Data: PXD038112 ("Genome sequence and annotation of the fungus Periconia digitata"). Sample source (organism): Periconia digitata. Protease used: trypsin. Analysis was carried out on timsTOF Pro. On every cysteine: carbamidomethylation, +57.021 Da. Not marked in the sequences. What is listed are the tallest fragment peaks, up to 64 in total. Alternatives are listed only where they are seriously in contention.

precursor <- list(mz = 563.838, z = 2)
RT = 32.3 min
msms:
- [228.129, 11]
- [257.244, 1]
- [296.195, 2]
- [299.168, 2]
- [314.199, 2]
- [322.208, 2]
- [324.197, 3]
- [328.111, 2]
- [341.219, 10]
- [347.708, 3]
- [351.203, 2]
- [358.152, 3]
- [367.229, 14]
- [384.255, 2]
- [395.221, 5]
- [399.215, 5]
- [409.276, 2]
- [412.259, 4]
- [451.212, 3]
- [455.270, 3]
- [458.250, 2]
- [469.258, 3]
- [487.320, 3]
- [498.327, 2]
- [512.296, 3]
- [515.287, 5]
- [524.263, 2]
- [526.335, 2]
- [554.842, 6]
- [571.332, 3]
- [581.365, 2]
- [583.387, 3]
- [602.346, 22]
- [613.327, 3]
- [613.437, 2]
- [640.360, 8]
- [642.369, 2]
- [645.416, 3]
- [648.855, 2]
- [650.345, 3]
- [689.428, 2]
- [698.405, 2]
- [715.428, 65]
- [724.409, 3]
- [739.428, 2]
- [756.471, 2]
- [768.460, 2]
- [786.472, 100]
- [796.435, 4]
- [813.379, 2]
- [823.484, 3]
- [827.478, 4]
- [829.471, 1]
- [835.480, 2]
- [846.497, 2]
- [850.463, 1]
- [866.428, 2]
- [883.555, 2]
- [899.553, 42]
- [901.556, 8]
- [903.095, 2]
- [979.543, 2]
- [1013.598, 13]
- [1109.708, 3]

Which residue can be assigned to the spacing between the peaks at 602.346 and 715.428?
That is a gap of 113.082, so it matches leucine or isoleucine (L/I) (residue mass 113.084).

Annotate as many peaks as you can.
299.17 internal NLA, 324.20 b3-NH3, 341.22 b3, 395.22 b4-NH3, 412.26 b4, 487.32 y4, 554.84 precursor-H2O++, 602.35 y5, 640.36 b6, 698.41 y6-NH3, 715.43 y6, 768.46 y7-H2O, 786.47 y7, 835.48 b8-NH3, 899.55 y8, 1013.60 y9

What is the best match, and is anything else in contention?
  LNLALDIVQK 99%